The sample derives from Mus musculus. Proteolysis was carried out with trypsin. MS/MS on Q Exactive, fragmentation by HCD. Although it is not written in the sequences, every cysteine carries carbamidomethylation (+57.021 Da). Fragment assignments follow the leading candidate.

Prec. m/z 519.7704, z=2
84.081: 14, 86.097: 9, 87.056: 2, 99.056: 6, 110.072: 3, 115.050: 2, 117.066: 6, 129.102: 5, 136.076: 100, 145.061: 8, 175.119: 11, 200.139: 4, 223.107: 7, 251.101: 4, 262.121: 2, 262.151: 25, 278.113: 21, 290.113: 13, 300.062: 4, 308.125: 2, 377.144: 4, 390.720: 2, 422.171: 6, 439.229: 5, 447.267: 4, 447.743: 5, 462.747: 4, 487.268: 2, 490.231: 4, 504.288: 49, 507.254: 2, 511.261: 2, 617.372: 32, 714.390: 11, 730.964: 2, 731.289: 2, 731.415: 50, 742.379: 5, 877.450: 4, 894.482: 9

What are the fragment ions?
- imm. L/I, 86.097
- imm. N, 87.056
- a2, 117.066
- imm. Y, 136.076
- b2, 145.061
- y1, 175.119
- int. SY-CO, 223.107
- int. SY, 251.101
- y2, 262.151
- int. YN, 278.113
- b3-H2O, 290.113
- b3, 308.125
- b4, 422.171
- y6-NH3 2+, 439.229
- y6 2+, 447.743
- y3, 504.288
- precursor-NH3 2+, 511.261
- y4, 617.372
- y5-NH3, 714.390
- y5, 731.415
- y6-NH3, 877.450
- y6, 894.482

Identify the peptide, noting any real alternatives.
GSYNIK[GG]SR (confident, 99%)

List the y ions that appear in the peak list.
y1, y2, y3, y4, y5 and y6.